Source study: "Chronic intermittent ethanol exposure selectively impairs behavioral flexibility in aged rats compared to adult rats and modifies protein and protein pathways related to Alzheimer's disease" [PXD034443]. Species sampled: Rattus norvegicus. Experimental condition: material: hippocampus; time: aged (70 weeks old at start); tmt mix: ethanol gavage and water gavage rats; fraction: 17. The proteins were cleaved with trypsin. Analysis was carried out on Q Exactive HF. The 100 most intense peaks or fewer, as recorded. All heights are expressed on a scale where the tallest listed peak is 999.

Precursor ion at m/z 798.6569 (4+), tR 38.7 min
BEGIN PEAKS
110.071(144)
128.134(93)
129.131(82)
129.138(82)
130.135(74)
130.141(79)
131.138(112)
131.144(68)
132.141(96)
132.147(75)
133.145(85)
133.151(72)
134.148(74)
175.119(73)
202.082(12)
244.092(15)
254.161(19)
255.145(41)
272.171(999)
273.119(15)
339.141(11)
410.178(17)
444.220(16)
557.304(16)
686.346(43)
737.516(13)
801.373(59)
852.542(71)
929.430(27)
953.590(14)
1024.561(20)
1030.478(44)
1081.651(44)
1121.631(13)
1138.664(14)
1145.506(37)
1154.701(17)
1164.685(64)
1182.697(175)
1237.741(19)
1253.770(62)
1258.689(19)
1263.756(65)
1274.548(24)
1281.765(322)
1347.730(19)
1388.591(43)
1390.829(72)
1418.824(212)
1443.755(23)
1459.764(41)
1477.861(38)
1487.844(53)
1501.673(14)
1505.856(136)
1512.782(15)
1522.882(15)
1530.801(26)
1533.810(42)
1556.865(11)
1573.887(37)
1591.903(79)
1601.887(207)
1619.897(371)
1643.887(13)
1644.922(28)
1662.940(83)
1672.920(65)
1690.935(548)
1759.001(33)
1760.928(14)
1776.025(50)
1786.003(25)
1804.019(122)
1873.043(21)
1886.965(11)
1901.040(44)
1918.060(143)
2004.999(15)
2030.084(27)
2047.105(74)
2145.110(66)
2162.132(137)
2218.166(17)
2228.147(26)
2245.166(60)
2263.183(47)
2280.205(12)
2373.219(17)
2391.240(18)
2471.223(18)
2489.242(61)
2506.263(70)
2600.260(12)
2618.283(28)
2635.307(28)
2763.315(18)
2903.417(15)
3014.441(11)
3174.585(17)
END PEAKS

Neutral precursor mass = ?
In daltons, 3190.598, from (m/z − 1.00728) × 4.

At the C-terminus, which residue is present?
It is arginine (R).

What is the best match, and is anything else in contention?
[+304.2071]-K[+304.2071]DTQTVHSNALNEDTQDELGDPR
Confidence in the match: confident

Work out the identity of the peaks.
110.071 imm. H; 128.134 reporter; 129.131 reporter; 129.138 reporter; 130.135 reporter; 130.141 reporter; 131.138 reporter; 131.144 reporter; 132.141 reporter; 132.147 reporter; 133.145 reporter; 133.151 reporter; 134.148 reporter; 175.119 y1; 202.082 int SN; 244.092 int NE; 254.161 y2-H2O; 255.145 y2-NH3; 272.171 y2; 273.119 int SNA; 339.141 int HSN; 410.178 int HSNA; 444.220 y4; 557.304 y5; 686.346 y6; 737.516 b1; 801.373 y7; 852.542 b2; 929.430 y8; 953.590 b3; 1030.478 y9; 1081.651 b4; 1145.506 y10; 1154.701 a5; 1164.685 b5-H2O; 1182.697 b5; 1253.770 a6; 1263.756 b6-H2O; 1274.548 y11; 1281.765 b6; 1388.591 y12; 1390.829 a7; 1418.824 b7; 1477.861 a8; 1487.844 b8-H2O; 1501.673 y13; 1505.856 b8; 1591.903 a9; 1601.887 b9-H2O; 1619.897 b9; 1662.940 a10; 1672.920 b10-H2O; 1690.935 b10; 1776.025 a11; 1786.003 b11-H2O; 1804.019 b11; 1901.040 b12-NH3; 1918.060 b12; 2030.084 b13-NH3; 2047.105 b13; 2145.110 b14-NH3; 2162.132 b14; 2245.166 b15-H2O; 2263.183 b15; 2373.219 b16-H2O; 2391.240 b16; 2489.242 b17-NH3; 2506.263 b17; 2618.283 b18-NH3; 2635.307 b18; 2903.417 b21-NH3

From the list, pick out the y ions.
y1, y2, y4, y5, y6, y7, y8, y9, y10, y11, y12 and y13.

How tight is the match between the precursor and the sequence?
Referenced to the computed m/z of 798.6570, the error is -0.1 ppm.